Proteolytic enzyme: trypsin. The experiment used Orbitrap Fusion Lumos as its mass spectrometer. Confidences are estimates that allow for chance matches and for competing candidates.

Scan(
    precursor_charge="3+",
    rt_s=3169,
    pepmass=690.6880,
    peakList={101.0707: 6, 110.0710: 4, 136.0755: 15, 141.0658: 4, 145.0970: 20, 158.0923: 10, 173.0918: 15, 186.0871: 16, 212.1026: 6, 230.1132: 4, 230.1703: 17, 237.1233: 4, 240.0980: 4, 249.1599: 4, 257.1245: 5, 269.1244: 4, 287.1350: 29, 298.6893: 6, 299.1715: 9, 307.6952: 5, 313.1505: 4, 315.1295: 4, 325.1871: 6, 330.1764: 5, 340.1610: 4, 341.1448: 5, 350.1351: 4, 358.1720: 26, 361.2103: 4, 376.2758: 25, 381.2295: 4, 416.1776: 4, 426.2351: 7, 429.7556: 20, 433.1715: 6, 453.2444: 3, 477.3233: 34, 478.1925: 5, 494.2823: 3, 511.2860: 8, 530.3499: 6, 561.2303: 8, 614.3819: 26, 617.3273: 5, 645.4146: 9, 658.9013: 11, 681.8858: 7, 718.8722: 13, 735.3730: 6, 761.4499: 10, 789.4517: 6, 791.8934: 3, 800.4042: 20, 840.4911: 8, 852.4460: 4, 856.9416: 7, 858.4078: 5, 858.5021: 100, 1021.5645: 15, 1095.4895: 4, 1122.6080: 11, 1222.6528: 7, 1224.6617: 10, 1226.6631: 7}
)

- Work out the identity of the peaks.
  376.2758 y1 +K[TMT6plex]
477.3233 y2 +T
614.3819 y3 +H
307.6952 y3^2
761.4499 y4 +F
381.2295 y4^2
858.5021 y5 +P
429.7556 y5^2
1021.5645 y6 +Y
511.2860 y6^2
1122.6080 y7 +T
718.8722 y10^2 +GEQ
800.4042 y11^2 +Y
856.9416 y12^2 +I
173.0918 b2 +TA
287.1350 b3 +N
358.1720 b4 +A
298.6893 y3-H2O^2
840.4911 y5-H2O
617.3273 y8-NH3^2
791.8934 y11-NH3^2
269.1244 b3-H2O
340.1610 b4-H2O
341.1448 b4-NH3
453.2444 b5-H2O
145.0970 a2
330.1764 a4
158.0923 int. AN-CO
186.0871 int. AN
212.1026 int. QT-H2O
230.1132 int. QT
257.1245 int. ANA
299.1715 int. NAI
315.1295 int. GEQ
350.1351 int. YGE
416.1776 int. GEQT
478.1925 int. YGEQ
101.0707 imm Q
110.0710 imm H
136.0755 imm Y
230.1703 whole tag

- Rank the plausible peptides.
  TANAIYGEQTYPFHTK[TMT6plex]
Estimated confidence: confident, 99%

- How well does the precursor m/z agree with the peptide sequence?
  The deviation from the calculated m/z of 690.6880 is 0.0 ppm.

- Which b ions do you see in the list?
  b2, b3 and b4.

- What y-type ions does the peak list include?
  y1, y2, y3, y4, y5, y6, y7, y10, y11 and y12.

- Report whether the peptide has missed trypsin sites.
  No site was missed.